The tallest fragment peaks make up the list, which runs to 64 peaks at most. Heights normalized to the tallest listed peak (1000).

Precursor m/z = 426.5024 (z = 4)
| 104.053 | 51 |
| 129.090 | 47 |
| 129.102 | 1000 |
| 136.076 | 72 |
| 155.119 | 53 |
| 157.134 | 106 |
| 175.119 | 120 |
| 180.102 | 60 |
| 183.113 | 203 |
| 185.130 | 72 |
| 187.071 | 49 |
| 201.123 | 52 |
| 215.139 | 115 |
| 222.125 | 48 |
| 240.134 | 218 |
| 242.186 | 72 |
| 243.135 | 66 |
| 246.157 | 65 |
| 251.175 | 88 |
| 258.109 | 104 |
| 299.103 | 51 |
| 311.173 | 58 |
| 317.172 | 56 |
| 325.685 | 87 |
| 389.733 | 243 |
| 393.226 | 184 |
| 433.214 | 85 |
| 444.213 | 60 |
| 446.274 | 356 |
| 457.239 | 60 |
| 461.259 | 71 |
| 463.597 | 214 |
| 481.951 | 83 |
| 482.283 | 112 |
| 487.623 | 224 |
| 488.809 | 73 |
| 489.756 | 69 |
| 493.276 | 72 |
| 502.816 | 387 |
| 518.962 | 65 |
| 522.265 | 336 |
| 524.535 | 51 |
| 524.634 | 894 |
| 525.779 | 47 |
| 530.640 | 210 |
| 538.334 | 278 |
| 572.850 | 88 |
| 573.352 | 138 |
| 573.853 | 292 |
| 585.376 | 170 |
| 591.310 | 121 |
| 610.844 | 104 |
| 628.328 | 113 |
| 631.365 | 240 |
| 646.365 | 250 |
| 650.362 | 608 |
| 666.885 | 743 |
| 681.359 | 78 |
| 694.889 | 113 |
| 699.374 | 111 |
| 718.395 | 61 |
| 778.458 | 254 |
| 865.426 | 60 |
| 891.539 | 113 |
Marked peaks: 157.134 -> internal-AL-CO, 175.119 -> y1, 185.130 -> internal-AL, 187.071 -> internal-AD, 215.139 -> a2, 242.186 -> internal-LK, 243.135 -> b2, 246.157 -> y2, 258.109 -> internal-ADA, 317.172 -> y5-NH3^2+, 325.685 -> y5^2+, 389.733 -> y6^2+, 393.226 -> y3, 446.274 -> y7^2+, 487.623 -> y13^3+, 502.816 -> y8^2+, 522.265 -> y4, 530.640 -> y14^3+, 538.334 -> y9^2+, 573.853 -> y10^2+, 628.328 -> b6, 631.365 -> y11^2+, 650.362 -> y5, 666.885 -> y12^2+, 681.359 -> b7-H2O, 699.374 -> b7, 778.458 -> y6, 891.539 -> y7
Best hit: IEKADAALLKKEFAR
Posterior probability: 0.99
Mass error: +1.6 ppm; Explained intensity: 53%; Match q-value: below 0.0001

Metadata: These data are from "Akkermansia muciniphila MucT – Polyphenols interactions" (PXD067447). Derived from Akkermansia muciniphila ATCC BAA-835. Experimental condition: strain: MucT (ATCC BAA-835); material: cells; medium: basal medium; treatment: vehicle control; time: 21 h. Proteins were proteolysed with trypsin. Note that the data were acquired on Orbitrap Exploris 480 with HCD fragmentation.